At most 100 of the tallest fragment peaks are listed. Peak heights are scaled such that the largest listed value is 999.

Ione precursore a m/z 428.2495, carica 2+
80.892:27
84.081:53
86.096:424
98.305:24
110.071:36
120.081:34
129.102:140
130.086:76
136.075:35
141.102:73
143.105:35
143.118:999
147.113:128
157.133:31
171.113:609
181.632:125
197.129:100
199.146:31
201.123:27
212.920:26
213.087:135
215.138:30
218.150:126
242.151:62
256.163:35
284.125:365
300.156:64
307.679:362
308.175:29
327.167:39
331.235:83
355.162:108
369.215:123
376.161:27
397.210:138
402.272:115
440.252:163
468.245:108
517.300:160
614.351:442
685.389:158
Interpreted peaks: 147.113 = y1, 218.150 = y2, 331.235 = y3, 402.272 = y4, 517.300 = y5, 614.351 = y6, 307.679 = y6^2, 685.389 = y7, 171.113 = b2, 242.151 = b3, 129.102 = y1-H2O, 130.086 = y1-NH3, 201.123 = y2-NH3, 143.118 = a2, 213.087 = internal PD, 284.125 = internal APD, 300.156 = internal DAL, 355.162 = internal APDA, 397.210 = internal LAPD, 468.245 = internal PDALA, 84.081 = K-NH3 immonium, 86.096 = L/I immonium
Plausible peptides:
1) GLAPDALAK	99%
Molecular formula: C38H66N10O12; Precursor error: -2.0 ppm; Share of listed intensity explained: 83%; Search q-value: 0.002; Measured neutral mass: 854.484 Da; Cleavage: one end was not made by the enzyme

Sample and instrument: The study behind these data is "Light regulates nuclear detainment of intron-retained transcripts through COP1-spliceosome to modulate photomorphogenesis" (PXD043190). Species of origin: Arabidopsis thaliana. Experimental condition: genotype: DCS1 overexpression (YFP tag); treatment: immunoprecipitation bait DCS1 (YFP tag). Proteolysis was carried out with trypsin. Instrument: Orbitrap Fusion (fragmentation by HCD).